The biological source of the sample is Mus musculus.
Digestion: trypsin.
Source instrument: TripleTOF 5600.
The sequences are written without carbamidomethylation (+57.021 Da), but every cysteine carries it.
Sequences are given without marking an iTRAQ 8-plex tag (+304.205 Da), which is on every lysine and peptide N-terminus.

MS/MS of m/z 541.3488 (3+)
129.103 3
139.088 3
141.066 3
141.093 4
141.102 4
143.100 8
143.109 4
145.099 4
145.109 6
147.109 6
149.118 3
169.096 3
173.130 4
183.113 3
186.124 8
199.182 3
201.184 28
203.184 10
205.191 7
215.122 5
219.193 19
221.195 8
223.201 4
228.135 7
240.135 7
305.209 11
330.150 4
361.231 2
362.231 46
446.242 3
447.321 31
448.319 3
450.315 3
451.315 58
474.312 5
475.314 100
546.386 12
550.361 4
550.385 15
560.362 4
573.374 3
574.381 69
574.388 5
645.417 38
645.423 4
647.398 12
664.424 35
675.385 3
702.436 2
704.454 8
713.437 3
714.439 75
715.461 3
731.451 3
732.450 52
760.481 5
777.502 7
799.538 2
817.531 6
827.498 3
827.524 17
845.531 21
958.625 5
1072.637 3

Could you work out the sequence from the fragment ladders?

Precursor record: m/z 541.3488 | charge 3+ | neutral mass 1621.025 Da.

y series | from C-terminus | start H2O + H+ (19.018):
y1 451.315: +432.297 = K(+304.21)
y2 550.385: +99.070 = V
y3 664.424: +114.039 = N
y4 777.502: +113.078 = L/I
From: last y ion; to: whole peptide (MH+); difference: 844.53 = a gap (residues unknown)

The b-ion series, read from the N-terminus, with a start of 1.007 (one proton):
b1 362.231: +361.224 = G with the terminal +304.21
b2 475.314: +113.083 = L/I
b3 574.388: +99.074 = V
b4 645.423: +71.035 = A
b5 732.450: +87.027 = S
b6 845.531: +113.081 = L/I
b7 958.625: +113.094 = L/I
What remains between the final b ion and the whole peptide (MH+, less water)? 645.40 = a gap (residues unknown)

The matched peptide reads GLVASLINVK and has a calculated mass of 1621.039 Da. Telling L from I takes more than these masses.

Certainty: 99%
Peak labels: internal IN (228.14), cleaved tag (305.21), b1 (362.23), a2 (447.32), y1 (451.32), b2 (475.31), a3 (546.39), y2 (550.39), y8++ (574.38), b3 (574.39), b4 (645.42), y3-NH3 (647.40), y3 (664.42), a5 (704.45), b5-H2O (714.44), b5 (732.45), y4-NH3 (760.48), y4 (777.50), b6-H2O (827.52), b6 (845.53), b7 (958.63), b8 (1072.64)